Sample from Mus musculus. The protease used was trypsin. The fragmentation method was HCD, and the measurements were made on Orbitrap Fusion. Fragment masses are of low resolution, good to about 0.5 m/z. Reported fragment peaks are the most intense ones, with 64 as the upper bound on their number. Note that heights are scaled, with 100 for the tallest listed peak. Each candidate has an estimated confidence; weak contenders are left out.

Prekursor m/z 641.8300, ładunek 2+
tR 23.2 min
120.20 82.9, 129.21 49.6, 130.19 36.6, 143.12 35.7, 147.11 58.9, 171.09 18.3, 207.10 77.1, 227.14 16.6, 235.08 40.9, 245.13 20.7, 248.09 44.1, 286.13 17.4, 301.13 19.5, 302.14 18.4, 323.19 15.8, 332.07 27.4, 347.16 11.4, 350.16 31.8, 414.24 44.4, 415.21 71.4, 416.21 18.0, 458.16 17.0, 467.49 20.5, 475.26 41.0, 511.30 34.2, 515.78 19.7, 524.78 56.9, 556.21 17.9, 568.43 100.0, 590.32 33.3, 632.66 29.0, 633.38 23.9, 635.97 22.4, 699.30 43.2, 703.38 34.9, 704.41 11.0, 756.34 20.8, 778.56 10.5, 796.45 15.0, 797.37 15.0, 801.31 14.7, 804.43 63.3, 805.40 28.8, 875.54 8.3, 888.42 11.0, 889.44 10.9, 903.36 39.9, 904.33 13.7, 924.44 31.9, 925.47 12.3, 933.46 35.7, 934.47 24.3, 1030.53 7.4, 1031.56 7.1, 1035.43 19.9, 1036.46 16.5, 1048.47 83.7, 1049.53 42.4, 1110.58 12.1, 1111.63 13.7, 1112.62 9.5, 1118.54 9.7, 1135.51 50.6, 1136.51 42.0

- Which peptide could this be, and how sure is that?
    FSDETLDKVTK 0.99

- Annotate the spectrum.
  147.11 y(1) | 248.09 y(2) | 347.16 y(3) | 475.26 y(4) | 590.32 y(5) | 703.38 y(6) | 804.43 y(7) | 933.46 y(8) | 467.49 y(8)++ | 1048.47 y(9) | 524.78 y(9)++ | 1135.51 y(10) | 568.43 y(10)++ | 235.08 b(2) | 350.16 b(3) | 1035.43 b(9) | 1030.53 y(9)-H2O | 332.07 b(3)-H2O | 207.10 a(2) | 458.16 y(4)-NH3 or y(8)-H2O++ | 1118.54 y(10)-NH3 or b(10)-H2O | 632.66 prec-H2O++ | 704.41 y(6) M+1 | 805.40 y(7) M+1 | 934.47 y(8) M+1 | 1036.46 b(9) M+1 | 1049.53 y(9) M+1

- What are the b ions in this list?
  b2, b3 and b9.

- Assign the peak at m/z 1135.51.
  m/z 1135.51 is y(10): the last 10 residues (SDETLDKVTK), charge 1+.